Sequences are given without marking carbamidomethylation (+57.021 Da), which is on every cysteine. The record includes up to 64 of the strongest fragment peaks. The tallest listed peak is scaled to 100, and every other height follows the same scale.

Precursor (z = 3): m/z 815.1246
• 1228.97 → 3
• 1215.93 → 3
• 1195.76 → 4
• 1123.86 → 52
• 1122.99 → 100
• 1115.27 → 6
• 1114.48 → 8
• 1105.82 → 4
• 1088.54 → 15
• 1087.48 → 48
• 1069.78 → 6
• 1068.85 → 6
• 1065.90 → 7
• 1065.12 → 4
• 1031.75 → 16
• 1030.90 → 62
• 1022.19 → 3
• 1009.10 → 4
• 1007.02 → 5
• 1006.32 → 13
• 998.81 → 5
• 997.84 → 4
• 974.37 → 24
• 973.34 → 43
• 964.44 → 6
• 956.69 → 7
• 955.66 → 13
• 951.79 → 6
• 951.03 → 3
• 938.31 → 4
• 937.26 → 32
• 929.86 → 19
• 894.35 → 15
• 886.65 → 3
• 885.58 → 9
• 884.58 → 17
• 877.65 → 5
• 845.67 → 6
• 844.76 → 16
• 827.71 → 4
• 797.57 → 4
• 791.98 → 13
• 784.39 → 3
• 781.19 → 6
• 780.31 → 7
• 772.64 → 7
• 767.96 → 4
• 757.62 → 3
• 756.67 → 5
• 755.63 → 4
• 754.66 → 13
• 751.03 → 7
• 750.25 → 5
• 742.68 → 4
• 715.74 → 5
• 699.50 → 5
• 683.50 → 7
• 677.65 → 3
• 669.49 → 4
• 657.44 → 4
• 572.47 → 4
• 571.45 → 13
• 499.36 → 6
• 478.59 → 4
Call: AKAIDSAVEELTFIAGQKPVVTR, secure
Modified residues: none; Formula: C109H183N29O34; Mass error: +1.5 ppm; Backbone bonds with an ion: 15 of 22; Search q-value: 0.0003; From protein: Large ribosomal subunit protein uL5 (rplE, P12877); Location: 47-69; Precursor neutral mass: 2442.352 Da; Peptide ends: one end was not made by the enzyme; Residues the ladder does not order: A1-K2, L11-T12, P19-R23
Explained peaks: 1122.99 = y21++ | 1030.90 = y19++ | 1087.48 = y20++ | 973.34 = y18++ | 937.26 = b18++ | 929.86 = y17++ | 884.58 = y8 | 844.76 = y15++ | 894.35 = y16++ | 955.66 = y9 | 571.45 = y5 | 956.69 = y9 M+1 | 499.36 = b5 | 1068.85 = y10 | 715.74 = y13++ | 699.50 = y6 | 572.47 = y5 M+1 | 657.44 = b7 | 827.71 = y7 | 1215.93 = y11

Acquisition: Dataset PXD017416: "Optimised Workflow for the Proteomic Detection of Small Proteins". Origin (species): Bacillus subtilis subsp. subtilis str. 168. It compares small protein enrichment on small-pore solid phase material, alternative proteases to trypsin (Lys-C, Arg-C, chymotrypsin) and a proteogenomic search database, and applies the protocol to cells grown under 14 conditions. Cleavage enzyme: trypsin. Fragmentation type: CID. Fragment m/z values are accurate only to about 0.5.